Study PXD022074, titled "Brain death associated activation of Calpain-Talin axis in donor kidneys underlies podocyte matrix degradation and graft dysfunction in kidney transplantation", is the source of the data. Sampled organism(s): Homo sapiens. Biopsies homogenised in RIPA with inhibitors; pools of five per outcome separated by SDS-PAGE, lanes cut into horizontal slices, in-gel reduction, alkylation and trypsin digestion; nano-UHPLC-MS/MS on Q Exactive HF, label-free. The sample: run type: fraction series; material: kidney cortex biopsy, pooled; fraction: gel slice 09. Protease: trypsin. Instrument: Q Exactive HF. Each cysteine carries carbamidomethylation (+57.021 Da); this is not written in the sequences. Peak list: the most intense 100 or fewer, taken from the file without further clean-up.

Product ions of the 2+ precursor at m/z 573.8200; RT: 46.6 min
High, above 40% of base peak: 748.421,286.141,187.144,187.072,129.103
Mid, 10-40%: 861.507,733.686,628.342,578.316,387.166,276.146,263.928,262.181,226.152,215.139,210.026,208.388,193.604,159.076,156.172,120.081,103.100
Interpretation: GEVLGLSSSLGK
Confidence: 0.90
Competing matches: none
Modified residues: none
Elemental formula: C49H87N13O18
Monoisotopic mass: 1145.6292 Da
Error: -3.3 ppm
Explained intensity: 50%
Cleavages seen: 4 of 11
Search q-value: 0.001
Residues whose order the peaks leave open: G1-E2, G5-L6, S7-K12
Fragment matches:
ion	m/z
y1-H2O	129.103
a2	159.076
b2	187.072
b3	286.141
y6	578.316
y8	748.421
y9	861.507